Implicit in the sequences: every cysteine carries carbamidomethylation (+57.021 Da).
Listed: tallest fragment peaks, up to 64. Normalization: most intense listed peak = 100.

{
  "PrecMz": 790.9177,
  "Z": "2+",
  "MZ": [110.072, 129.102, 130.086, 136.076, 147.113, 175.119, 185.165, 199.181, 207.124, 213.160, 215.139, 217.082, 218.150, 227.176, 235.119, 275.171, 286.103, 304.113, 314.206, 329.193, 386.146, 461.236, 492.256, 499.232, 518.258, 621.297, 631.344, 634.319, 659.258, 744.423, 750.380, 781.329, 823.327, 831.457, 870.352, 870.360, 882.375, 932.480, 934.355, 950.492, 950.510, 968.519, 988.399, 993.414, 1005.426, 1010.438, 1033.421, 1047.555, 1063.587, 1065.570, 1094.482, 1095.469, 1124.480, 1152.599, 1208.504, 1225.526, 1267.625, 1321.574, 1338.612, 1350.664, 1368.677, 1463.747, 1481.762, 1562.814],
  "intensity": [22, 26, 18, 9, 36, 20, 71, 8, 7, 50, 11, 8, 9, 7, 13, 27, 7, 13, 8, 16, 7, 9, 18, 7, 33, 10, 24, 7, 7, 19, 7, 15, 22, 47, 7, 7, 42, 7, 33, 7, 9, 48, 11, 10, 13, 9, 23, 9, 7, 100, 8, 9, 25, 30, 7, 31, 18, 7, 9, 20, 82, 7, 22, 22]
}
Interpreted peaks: [(110.072, "imm H"), (129.102, "y1-H2O"), (130.086, "y1-NH3"), (147.113, "y1"), (185.165, "a2"), (199.181, "internal LL-CO"), (207.124, "internal PH-CO"), (213.160, "b2"), (215.139, "internal LT"), (217.082, "internal TD"), (218.150, "y2"), (227.176, "internal LL"), (235.119, "internal PH"), (275.171, "y3"), (286.103, "internal TDS-H2O"), (304.113, "internal TDS"), (314.206, "b3"), (461.236, "y5"), (518.258, "y6"), (631.344, "y7"), (634.319, "y13²⁺"), (744.423, "y8"), (750.380, "b7"), (831.457, "y9"), (932.480, "b9-H2O"), (950.492, "b9"), (950.510, "y10-H2O"), (968.519, "y10"), (1047.555, "y11-H2O"), (1063.587, "b10"), (1065.570, "y11"), (1152.599, "y12"), (1267.625, "y13"), (1350.664, "y14-H2O"), (1368.677, "y14"), (1463.747, "y15-H2O"), (1481.762, "y15")]
Top candidate: VLTDSPHSLLGGEGAK
Probability: 99%
Competing matches: none in contention
Modifications: none
Chemical formula: C68H113N19O24
Observed mass: 1579.821 Da
Order not fixed by the main ion series: G12-E13

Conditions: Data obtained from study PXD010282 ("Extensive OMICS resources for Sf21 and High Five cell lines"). The study's record names Spodoptera frugiperda and Trichoplusia ni. Sample details: strain: Sf21; material: cells; extract: tryptic peptides, high pH reversed-phase prefractionated; method: MaxQuant Andromeda peak list, HCD FTMS. Proteins were digested with trypsin. Charge deconvolution was applied to those fragments whose charge was readable.